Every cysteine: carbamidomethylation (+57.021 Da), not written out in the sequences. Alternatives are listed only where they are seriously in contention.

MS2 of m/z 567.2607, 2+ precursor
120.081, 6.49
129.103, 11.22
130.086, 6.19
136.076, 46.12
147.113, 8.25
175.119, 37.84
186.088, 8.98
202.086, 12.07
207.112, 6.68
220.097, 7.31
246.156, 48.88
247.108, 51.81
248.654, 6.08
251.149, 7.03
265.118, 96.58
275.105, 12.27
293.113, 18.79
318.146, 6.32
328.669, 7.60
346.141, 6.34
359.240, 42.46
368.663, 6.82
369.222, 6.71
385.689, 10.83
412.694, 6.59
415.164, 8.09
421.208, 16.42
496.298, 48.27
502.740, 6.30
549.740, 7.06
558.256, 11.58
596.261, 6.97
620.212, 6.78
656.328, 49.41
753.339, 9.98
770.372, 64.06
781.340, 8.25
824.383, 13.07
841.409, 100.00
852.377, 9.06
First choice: EYANCHLAR, probability 0.99
PTMs: only the fixed ones
Elemental formula: C47H72N16O15S
Monoisotopic mass: 1132.5084 Da
Precursor error: -1.3 ppm
Bonds covered: 8 of 8
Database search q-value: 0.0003
Protein: Serotransferrin (TF, P02787)
Observed mass: 1132.507 Da
Specificity: one end was not made by the enzyme
Identified fragments:
841.409 → y7+
265.118 → a2+
770.372 → y6+
656.328 → y5+
246.156 → y2+
496.298 → y4+
136.076 → imm(Y)
359.240 → y3+
175.119 → y1+
293.113 → b2+
421.208 → y7++
824.383 → y7-NH3+
275.105 → b2-H2O+
558.256 → prec-H2O++
385.689 → y6++
753.339 → y6-NH3+
186.088 → AN internal
328.669 → y5++
251.149 → HL internal
620.212 → b5-H2O+
412.694 → y7-NH3++
346.141 → b3-H2O+
502.740 → y8++
248.654 → y4++

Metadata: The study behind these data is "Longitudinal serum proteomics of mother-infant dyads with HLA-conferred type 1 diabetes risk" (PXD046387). Organism of origin: Homo sapiens. Digest: trypsin. Run on Q Exactive HF, fragmented with HCD.